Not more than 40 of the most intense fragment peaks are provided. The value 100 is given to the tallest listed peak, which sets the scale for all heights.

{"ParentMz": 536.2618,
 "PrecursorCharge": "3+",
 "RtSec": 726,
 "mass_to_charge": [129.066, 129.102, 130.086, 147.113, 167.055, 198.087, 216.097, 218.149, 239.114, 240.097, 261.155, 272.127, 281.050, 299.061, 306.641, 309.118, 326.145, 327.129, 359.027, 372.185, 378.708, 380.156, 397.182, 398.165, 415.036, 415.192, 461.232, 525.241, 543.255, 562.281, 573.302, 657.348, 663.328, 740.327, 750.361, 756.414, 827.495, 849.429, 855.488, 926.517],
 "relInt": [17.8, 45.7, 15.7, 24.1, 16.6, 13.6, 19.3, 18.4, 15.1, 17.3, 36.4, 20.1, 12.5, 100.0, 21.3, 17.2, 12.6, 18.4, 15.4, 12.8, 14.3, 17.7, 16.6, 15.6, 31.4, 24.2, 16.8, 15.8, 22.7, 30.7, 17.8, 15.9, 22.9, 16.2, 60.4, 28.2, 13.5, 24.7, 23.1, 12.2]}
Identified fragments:
* 147.113 = y_1 +K
* 261.155 = y_2 +N
* 461.232 = y_4 +AE
* 562.281 = y_5 +T
* 663.328 = y_6 +T
* 750.361 = y_7 +S
* 849.429 = y_8 +V
* 415.192 = b_4
* 543.255 = b_5 +Q
* 129.102 = y_1-H2O
* 130.086 = y_1-NH3
* 372.185 = y_3-H2O
* 239.114 = b_2-H2O
* 240.097 = b_2-NH3
* 326.145 = b_3-H2O
* 327.129 = b_3-NH3
* 397.182 = b_4-H2O
* 398.165 = b_4-NH3
* 525.241 = b_5-H2O
* 740.327 = b_7-H2O
* 198.087 = internal QS-H2O
* 216.097 = internal QS
Peptide call: QQSAQSQVSTTAENK (very high, 99%)
Mods: none | Formula: C63H107N21O28 | Calculated monoisotopic mass: 1605.7594 Da | Precursor mass error: +2.6 ppm | Share of listed intensity explained: 55% | Backbone bonds with an ion: 9 of 14 | Measured neutral mass: 1605.764 Da | Order not fixed by the main ion series: Q1-A4, S6-Q7, A12-E13

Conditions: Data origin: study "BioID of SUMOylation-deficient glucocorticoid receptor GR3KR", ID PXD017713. Material from Homo sapiens was analysed. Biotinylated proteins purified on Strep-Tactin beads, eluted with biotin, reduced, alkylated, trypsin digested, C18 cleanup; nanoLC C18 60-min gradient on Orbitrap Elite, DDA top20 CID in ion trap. Proteins were proteolysed with trypsin. Which instrument and fragmentation? LTQ Orbitrap Elite and HCD.